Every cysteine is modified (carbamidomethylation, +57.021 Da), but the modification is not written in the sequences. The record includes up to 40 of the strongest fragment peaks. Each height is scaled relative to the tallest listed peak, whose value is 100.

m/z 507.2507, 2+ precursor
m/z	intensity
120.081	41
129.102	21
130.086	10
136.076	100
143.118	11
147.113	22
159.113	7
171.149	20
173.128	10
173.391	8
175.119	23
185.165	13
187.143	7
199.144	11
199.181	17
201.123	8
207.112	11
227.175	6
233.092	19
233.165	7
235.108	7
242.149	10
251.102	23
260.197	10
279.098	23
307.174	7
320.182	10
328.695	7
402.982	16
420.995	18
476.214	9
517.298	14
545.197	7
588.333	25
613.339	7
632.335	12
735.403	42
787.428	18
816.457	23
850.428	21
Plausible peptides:
- YDAFEQIK (0.98)
Theoretical neutral mass: 1012.4866 Da
Backbone bonds with an ion: 5 of 7
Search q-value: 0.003
Precursor neutral mass: 1012.487 Da
Order not shown by the fragments: A3-F4, E5-Q6
Peak annotations: 120.081 immonium F, 129.102 y1-H2O, 130.086 y1-NH3, 136.076 immonium Y, 147.113 y1, 242.149 internal QI, 251.102 a2, 260.197 y2, 279.098 b2, 476.214 internal AFEQ, 517.298 y4, 735.403 y6, 850.428 y7

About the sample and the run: Label-free metaproteomics of stool microbes from healthy volunteers and ulcerative colitis patients, run in parallel with 16S rRNA sequencing, to find proteins differing between the groups. A subset of samples was also enriched with a biotinylated fluorophosphonate probe to profile active serine hydrolases. Conditions of this sample: organism: human gut microbiota; material: fecal microbes (stool). Peptides were produced with trypsin as the protease. Acquired on Orbitrap Fusion with HCD.